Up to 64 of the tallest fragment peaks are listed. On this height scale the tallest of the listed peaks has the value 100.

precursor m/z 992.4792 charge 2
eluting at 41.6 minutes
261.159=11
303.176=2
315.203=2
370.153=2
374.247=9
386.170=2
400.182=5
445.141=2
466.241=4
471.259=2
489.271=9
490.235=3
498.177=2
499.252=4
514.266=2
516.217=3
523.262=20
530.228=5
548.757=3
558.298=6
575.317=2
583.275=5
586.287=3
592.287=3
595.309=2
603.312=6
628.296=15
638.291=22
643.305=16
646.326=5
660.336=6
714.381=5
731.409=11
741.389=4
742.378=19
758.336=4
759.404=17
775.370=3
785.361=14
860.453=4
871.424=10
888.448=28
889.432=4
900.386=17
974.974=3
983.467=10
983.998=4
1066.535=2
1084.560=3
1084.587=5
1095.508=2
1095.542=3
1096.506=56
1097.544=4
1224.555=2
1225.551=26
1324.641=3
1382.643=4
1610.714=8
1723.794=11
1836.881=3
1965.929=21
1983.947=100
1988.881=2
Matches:
1. FLIDNGVEPVDFN(deam)GYGAR 99%
Mods: deamidation on N13; Elemental formula: C90H130N22O29; Calculated monoisotopic mass: 1982.9374 Da; Explained intensity: 78%; Backbone bonds with an ion: 14 of 17; From protein: Aconitate hydratase (acnA, A0A0H3CE29); Protein's organism: Caulobacter vibrioides; Neutral mass: 1982.944 Da; Order not fixed by the main ion series: P9-V10, G16-R18
Peaks accounted for: b2 at 261.159; y3 at 303.176; b3 at 374.247; int. DNGV at 386.170; int. IDNG at 400.182; y4 at 466.241; b4-H2O at 471.259; b4 at 489.271; y5 at 523.262; y10++ at 548.757; a5 at 575.317; b5-NH3 at 586.287; b5 at 603.312; y6 at 638.291; b6-NH3 at 643.305; b6 at 660.336; a7 at 731.409; b7-H2O at 741.389; b7-NH3 at 742.378; b7 at 759.404; y7 at 785.361; a8 at 860.453; b8-NH3 at 871.424; b8 at 888.448; y8 at 900.386; p-H2O++ at 983.467; b10 at 1084.560; y10 at 1096.506; y11 at 1225.551; y15 at 1610.714; y16 at 1723.794; y17 at 1836.881; p at 1983.947

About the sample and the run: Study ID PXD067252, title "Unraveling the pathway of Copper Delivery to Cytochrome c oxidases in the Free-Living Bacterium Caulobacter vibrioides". Source organism: Caulobacter vibrioides NA1000. Experimental condition: strain: NA1000; material: whole cells. Cleaved with trypsin. Acquisition instrument: timsTOF Pro.